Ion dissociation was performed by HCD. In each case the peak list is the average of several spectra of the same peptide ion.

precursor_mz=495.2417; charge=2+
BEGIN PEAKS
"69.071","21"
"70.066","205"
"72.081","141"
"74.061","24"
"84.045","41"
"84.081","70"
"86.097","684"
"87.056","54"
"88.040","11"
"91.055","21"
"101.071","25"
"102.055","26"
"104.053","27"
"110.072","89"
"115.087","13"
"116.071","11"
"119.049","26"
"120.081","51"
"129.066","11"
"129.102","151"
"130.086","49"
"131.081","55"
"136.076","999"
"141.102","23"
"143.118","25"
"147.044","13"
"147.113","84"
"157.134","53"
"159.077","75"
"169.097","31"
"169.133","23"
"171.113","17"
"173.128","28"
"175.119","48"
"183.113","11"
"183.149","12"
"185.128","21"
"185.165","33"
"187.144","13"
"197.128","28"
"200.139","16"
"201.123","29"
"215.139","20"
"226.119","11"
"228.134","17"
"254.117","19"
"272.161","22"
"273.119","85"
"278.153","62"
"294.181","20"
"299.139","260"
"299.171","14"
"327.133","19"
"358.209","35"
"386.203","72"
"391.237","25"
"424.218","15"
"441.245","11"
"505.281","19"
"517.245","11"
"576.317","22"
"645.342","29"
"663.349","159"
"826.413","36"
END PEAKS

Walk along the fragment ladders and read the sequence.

Precursor (2+) at m/z 495.2417: neutral mass 988.469 Da.

y fragments, read from the C-terminus, starting with one water and one proton (19.018):
y1 147.113: +128.095 = K
y2 278.153: +131.040 = M
y3 391.237: +113.084 = L/I
y4 505.281: +114.044 = N
y5 576.317: +71.036 = A
y6 663.349: +87.032 = S
y7 826.413: +163.064 = Y
The gap from the last y ion to the whole peptide (MH+) is 163.06, which corresponds to Y

The peptide matched here is YYSANLMK; its mass is calculated as 988.469 Da. The steps do not tell L from I, so the letters chosen there are not shown by the ladders.

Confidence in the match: 99%
Annotation: y1 at 147.11 | y2 at 278.15 | y3 at 391.24 | y4 at 505.28 | y5 at 576.32 | y6 at 663.35 | y7 at 826.41 | b2 at 327.13 | y1-H2O at 129.10 | y1-NH3 at 130.09 | y6-H2O at 645.34 | a2 at 299.14 | int. SA-CO at 131.08 | int. SA at 159.08 | int. NL-CO at 200.14 | int. NL at 228.13 | int. SAN at 273.12 | int. ANL at 299.17 | int. SANL at 386.20 | Imm-K-NH3 at 84.08 | Imm-L/I at 86.10 | Imm-N at 87.06 | Imm-M at 104.05 | Imm-Y at 136.08